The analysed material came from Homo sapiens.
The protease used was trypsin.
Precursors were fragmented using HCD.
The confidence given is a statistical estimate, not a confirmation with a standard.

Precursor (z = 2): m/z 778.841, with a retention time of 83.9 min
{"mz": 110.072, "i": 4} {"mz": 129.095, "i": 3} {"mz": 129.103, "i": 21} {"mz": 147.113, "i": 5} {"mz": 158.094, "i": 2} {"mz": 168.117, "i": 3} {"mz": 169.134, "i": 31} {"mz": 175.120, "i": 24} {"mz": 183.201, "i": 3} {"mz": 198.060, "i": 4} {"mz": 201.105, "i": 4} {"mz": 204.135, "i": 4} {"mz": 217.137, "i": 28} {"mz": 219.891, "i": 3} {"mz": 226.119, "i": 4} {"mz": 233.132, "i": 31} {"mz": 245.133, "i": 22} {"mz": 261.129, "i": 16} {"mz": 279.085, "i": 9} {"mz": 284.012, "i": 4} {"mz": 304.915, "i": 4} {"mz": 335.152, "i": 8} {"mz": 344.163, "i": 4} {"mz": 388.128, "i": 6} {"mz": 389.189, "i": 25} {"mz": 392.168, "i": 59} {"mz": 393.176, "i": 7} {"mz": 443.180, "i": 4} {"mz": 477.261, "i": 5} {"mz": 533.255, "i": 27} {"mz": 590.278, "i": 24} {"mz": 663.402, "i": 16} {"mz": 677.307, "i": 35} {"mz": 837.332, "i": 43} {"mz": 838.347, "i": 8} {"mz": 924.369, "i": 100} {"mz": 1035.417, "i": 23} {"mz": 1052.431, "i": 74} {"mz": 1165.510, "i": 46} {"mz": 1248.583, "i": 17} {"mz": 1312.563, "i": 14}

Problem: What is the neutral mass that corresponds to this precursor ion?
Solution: The value is 1555.667 Da, the product of (m/z − 1.00728) and 2.

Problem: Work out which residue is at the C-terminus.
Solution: Arginine (R)

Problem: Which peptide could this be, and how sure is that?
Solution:
- LMM[Oxidation]LQSC[Carbamidomethyl]SGPTC[Carbamidomethyl]R	0.95

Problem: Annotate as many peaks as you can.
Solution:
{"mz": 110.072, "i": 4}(?) {"mz": 129.095, "i": 3}(?) {"mz": 129.103, "i": 21}(?) {"mz": 147.113, "i": 5}(?) {"mz": 158.094, "i": 2}(y1-NH3) {"mz": 168.117, "i": 3}(?) {"mz": 169.134, "i": 31}(?) {"mz": 175.120, "i": 24}(y1) {"mz": 183.201, "i": 3}(?) {"mz": 198.060, "i": 4}(?) {"mz": 201.105, "i": 4}(?) {"mz": 204.135, "i": 4}(?) {"mz": 217.137, "i": 28}(a2) {"mz": 219.891, "i": 3}(?) {"mz": 226.119, "i": 4}(?) {"mz": 233.132, "i": 31}(internal-M[Oxidation]L-CO) {"mz": 245.133, "i": 22}(b2) {"mz": 261.129, "i": 16}(internal-M[Oxidation]L) {"mz": 279.085, "i": 9}(internal-MM[Oxidation]) {"mz": 284.012, "i": 4}(?) {"mz": 304.915, "i": 4}(?) {"mz": 335.152, "i": 8}(y2) {"mz": 344.163, "i": 4}(?) {"mz": 388.128, "i": 6}(?) {"mz": 389.189, "i": 25}(internal-M[Oxidation]LQ) {"mz": 392.168, "i": 59}(b3) {"mz": 393.176, "i": 7}(?) {"mz": 443.180, "i": 4}(?) {"mz": 477.261, "i": 5}(?) {"mz": 533.255, "i": 27}(y4) {"mz": 590.278, "i": 24}(y5) {"mz": 663.402, "i": 16}(?) {"mz": 677.307, "i": 35}(y6) {"mz": 837.332, "i": 43}(y7) {"mz": 838.347, "i": 8}(?) {"mz": 924.369, "i": 100}(y8) {"mz": 1035.417, "i": 23}(y9-NH3) {"mz": 1052.431, "i": 74}(y9) {"mz": 1165.510, "i": 46}(y10) {"mz": 1248.583, "i": 17}(?) {"mz": 1312.563, "i": 14}(y11)

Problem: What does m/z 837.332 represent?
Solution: The peak at m/z 837.332 comes from y7, that is, the last 7 residues (CSGPTCR), charge 1+.

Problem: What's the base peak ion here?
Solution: Assignment for m/z 924.369: y8, i.e. the last 8 residues (SCSGPTCR), charge 1+.

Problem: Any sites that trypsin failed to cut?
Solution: Missed sites: 0.